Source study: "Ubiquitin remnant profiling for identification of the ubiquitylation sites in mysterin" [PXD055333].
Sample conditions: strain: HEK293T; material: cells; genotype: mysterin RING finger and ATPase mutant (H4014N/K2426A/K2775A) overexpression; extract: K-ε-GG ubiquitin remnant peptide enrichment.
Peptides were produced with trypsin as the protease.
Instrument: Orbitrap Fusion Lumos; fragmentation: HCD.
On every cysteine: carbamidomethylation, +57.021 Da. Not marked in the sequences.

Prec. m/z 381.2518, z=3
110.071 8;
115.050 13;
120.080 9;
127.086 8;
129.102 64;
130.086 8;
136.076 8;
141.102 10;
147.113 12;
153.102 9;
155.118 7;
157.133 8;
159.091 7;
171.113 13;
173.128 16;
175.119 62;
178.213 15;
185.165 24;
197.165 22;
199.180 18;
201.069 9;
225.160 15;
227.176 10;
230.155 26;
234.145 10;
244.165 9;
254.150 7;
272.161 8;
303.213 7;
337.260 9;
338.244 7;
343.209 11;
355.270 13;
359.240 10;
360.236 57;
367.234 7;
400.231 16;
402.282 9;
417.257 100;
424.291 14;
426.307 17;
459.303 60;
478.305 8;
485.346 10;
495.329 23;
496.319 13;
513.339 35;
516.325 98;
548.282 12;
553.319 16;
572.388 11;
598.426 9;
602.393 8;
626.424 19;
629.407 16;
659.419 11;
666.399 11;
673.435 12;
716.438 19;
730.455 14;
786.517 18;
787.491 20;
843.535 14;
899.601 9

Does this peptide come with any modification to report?
Yes (a diglycine remnant of ubiquitin on K8).

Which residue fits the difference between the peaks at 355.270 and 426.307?
Peak-to-peak difference 71.037; matches alanine (A), residue mass 71.037.

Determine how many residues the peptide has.
Residues: 9.

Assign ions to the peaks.
  175.119 y1
  417.257 y2
  516.325 y3
  629.407 y4
  716.438 y5
  355.270 b3
  426.307 b4
  513.339 b5
  626.424 b6
  400.231 y2-NH3
  225.160 b2-NH3
  337.260 b3-H2O
  338.244 b3-NH3
  495.329 b5-H2O
  485.346 a5
  598.426 a6
  199.180 internal LL-CO
  227.176 internal LL
  254.150 internal LAS-H2O
  272.161 internal LAS

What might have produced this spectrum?
KLLASLVK(gg)R
Confidence in the match: almost certain

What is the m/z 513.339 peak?
m/z 513.339: b5, the first 5 residues (KLLAS), charge 1+.

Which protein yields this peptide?
Transcription intermediary factor 1-beta (TRIM28, Q13263), residues 254 to 262.